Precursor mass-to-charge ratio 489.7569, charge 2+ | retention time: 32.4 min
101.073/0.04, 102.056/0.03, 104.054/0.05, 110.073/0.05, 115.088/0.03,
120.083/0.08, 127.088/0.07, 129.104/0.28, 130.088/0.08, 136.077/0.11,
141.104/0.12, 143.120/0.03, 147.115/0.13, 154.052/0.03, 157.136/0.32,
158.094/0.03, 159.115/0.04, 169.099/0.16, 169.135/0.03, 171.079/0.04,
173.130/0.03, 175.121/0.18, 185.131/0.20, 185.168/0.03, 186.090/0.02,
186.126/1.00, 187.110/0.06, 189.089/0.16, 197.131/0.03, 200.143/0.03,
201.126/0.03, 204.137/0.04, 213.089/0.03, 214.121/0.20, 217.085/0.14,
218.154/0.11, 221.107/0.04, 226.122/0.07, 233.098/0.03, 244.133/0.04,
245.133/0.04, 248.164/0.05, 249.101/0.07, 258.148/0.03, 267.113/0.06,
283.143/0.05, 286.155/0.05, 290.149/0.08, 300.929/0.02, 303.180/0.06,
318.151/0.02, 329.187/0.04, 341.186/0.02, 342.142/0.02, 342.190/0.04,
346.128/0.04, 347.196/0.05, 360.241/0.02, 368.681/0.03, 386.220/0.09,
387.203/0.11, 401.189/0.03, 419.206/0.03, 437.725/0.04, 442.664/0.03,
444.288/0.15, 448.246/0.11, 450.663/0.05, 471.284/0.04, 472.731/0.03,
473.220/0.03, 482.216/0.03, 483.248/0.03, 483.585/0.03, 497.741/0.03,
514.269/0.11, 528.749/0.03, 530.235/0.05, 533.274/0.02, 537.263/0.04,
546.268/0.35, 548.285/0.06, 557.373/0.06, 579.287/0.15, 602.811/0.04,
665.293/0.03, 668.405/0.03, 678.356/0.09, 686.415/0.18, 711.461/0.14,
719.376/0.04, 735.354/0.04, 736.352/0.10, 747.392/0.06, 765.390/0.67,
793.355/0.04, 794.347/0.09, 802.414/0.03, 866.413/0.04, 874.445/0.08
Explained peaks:
- 186.126: a2+
- 765.390: y7+
- 129.104: y1-H2O+
- 214.121: b2+
- 579.287: y5+
- 147.115: y1+
- 448.246: y4+
- 218.154: y2+
- 678.356: y6+
- 130.088: y1-NH3+
- 290.149: y5++
- 283.143: b3-H2O+
- 104.054: Imm-M
- 347.196: y3+
- 329.187: y3-H2O+
- 102.056: Imm-E
- 201.126: y2-NH3+
- 200.143: y2-H2O+
- 318.151: internal SVM
Match: NVSVMTEAK
Certainty: confident
Not ruled out: none found
Elemental formula: C40H71N11O15S; Mass error: +14.4 ppm; Matched intensity: 38%; Cleavages seen: 7 of 8; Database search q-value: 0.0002

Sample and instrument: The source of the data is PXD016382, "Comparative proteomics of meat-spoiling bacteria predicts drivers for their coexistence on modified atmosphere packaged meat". The sample: material: bacterial cells; medium: meat simulation medium; time: exponential growth phase. Proteins were cut into peptides with trypsin. Instrument = Q Exactive HF-X; fragmentation = HCD.